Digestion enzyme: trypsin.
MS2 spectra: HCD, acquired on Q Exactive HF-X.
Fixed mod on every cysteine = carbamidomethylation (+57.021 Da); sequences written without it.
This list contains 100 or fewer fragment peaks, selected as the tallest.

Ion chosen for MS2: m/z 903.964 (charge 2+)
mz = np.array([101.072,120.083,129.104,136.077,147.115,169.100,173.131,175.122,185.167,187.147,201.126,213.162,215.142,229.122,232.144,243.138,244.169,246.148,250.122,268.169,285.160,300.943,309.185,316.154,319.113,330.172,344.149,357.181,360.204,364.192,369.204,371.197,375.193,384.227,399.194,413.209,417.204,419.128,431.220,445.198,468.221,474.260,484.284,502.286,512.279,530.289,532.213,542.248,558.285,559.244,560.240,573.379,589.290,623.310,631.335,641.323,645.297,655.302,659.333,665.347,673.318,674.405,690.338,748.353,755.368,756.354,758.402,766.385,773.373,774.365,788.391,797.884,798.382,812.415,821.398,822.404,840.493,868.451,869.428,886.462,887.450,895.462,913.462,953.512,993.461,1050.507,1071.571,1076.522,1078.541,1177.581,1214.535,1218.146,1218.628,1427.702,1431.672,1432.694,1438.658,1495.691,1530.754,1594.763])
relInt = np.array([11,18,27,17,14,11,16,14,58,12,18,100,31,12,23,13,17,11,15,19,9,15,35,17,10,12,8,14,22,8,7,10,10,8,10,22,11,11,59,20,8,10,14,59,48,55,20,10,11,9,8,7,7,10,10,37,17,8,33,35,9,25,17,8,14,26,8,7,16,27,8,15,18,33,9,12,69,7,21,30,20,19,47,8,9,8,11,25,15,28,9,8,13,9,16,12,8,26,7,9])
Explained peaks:
mz,ion
175.122,y1+ +R
232.144,y2+ +G
360.204,y3+ +Q
502.286,y5+ +AA
665.347,y6+ +Y
812.415,y7+ +F
913.462,y8+ +T
1076.522,y9+ +Y
1177.581,y10+ +T
589.290,y10++
1438.658,y13+ +GGM(+15.99)
1495.691,y14+ +G
748.353,y14++
1594.763,y15+ +V
797.884,y15++
213.162,b2+ +VL
1530.754,y15-CH4SO+
185.167,a2+
319.113,internal GGGM(+15.99)
101.072,Imm-Q
120.083,Imm-F
136.077,Imm-Y
798.382,y15++ isotope
Candidate peptides:
1) VLVGGGM(+15.99)TYTFYAAQGR (strong, 90%)
PTMs: oxidation on M7
Molecular formula: C81H123N21O24S
Calculated mass: 1805.8771 Da
Explained intensity: 32%
Cleavages seen: 12 of 16
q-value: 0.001
Protein: Phosphoglycerate kinase (pgk, A0AAW9JT32)
Protein positions: 220-236
Order taken from the database: V1-L2, G5-M7